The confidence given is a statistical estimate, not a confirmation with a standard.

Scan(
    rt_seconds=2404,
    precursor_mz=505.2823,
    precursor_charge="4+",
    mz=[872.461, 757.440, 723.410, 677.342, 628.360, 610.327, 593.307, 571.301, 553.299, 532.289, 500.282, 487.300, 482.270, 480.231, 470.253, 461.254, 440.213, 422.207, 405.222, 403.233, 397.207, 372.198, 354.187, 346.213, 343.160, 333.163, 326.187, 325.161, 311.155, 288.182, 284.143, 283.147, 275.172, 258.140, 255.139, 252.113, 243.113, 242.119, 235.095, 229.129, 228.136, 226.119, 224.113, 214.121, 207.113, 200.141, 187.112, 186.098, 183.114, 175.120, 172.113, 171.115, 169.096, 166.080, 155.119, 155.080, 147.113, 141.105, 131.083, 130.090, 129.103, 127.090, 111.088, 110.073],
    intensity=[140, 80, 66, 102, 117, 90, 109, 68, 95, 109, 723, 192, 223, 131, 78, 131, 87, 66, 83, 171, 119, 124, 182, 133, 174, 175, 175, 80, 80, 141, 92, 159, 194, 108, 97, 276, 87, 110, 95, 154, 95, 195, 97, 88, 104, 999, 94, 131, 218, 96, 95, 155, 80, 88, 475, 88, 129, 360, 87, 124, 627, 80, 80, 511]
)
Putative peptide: NIPTGTTIHNVELKPGAGAK [fairly high]
Modifications: none | Molecular formula: C88H148N26O28 | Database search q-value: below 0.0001 | Protein match: Large ribosomal subunit protein uL2 (rplB, Q8NT05) | Precursor neutral mass: 2017.100 Da | Order not shown by the fragments: N1-I2, P3-K14, G18-A19
Peak annotations: imm. H 110.073; y1-H2O 129.103; y1 147.113; a2 200.141; internal PGA 226.119; b2 228.136; y3 275.172; internal NVE 343.160; y4 346.213; y5 403.233; y6 500.282; b17++ 872.461

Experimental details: The sample was prepared from Corynebacterium glutamicum ATCC 13032. Cells disrupted by bead beating; soluble proteins digested in solution with trypsin; ultrafiltered through a 10 kDa filter; nanoLC-MS/MS shotgun (DDA) and SWATH-MS on a TripleTOF 6600. The sample: strain: ATCC 13032; genotype: wild type; material: cells; medium: glucose minimal medium; time: late exponential phase; treatment: regular iron; dose: 36 µM iron. Cleaved with trypsin. The instrument in this experiment was TripleTOF 6600.